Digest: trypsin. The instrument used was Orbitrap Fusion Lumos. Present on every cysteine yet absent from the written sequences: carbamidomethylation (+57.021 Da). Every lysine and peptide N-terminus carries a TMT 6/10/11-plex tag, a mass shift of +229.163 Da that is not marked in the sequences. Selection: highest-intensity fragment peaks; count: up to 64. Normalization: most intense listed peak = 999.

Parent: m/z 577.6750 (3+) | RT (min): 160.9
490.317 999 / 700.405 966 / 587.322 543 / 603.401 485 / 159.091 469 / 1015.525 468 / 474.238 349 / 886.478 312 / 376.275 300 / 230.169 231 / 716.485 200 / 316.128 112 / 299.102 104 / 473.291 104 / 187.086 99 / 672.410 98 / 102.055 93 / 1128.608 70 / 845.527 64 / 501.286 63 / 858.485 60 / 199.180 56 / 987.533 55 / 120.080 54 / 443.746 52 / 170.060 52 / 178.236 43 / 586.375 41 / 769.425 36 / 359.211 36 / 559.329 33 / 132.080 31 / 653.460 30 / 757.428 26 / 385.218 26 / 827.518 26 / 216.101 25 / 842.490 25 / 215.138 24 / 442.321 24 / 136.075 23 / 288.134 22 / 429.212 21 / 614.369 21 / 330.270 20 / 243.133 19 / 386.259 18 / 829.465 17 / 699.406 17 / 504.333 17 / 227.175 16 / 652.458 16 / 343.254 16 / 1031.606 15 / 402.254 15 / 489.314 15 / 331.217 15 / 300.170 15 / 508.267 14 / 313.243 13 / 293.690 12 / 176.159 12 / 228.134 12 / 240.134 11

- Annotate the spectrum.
  376.275 y1 +K; 490.317 y2 +N; 603.401 y3 +L; 716.485 y4 +L; 845.527 y5 +E; 1031.606 y6 +W; 359.211 b1 +E; 474.238 b2 +D; 587.322 b3 +L; 700.405 b4 +I; 886.478 b5 +W; 1015.525 b6 +E; 1128.608 b7 +L; 473.291 y2-NH3; 586.375 y3-NH3; 293.690 y3-NH3++; 827.518 y5-H2O; 331.217 a1; 559.329 a3; 672.410 a4; 858.485 a5; 987.533 a6; 199.180 LI-CO internal; 215.138 EL-CO internal; 227.175 LI internal; 228.134 LN internal; 243.133 EL internal; 288.134 WE-CO internal; 300.170 IW internal; 316.128 WE internal; 429.212 IWE internal; 102.055 immonium E; 159.091 immonium W; 230.169 intact tag

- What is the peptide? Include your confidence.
  EDLIWELLNK
Certainty: very high, 99%

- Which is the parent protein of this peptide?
  Lactotransferrin (LTF, A0ABI7ZHK1), residues 283 to 292.

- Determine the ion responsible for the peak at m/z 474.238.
  The ion observed at m/z 474.238 is b2. It represents the first 2 residues (ED), charge 1+.

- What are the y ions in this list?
  y1, y2, y3, y4, y5 and y6.

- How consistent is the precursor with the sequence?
  Using the theoretical m/z of 577.6746, one obtains an error of +0.7 ppm.